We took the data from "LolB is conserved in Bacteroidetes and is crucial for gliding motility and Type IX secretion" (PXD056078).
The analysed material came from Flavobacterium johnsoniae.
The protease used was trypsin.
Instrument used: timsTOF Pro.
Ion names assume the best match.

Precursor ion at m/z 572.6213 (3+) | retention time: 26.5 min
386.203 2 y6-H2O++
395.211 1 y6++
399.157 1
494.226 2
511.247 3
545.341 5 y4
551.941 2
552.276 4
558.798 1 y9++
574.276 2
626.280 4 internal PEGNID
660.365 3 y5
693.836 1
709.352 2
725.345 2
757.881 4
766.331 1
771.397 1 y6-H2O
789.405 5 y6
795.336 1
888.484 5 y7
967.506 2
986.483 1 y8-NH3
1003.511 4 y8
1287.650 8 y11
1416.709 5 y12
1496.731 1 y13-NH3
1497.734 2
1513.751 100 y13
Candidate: TTPEGNIDVEDLREK (prob. 99%)
Modifications: none
Error: +2.7 ppm
Intensity explained: 84%
Bond coverage: 9 of 14
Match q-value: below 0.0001
Protein: Glycine dehydrogenase (decarboxylating) (gcvP, A5FMT0)
Protein's organism: Flavobacterium johnsoniae
Order not shown by the fragments: G5-N6, L12-K15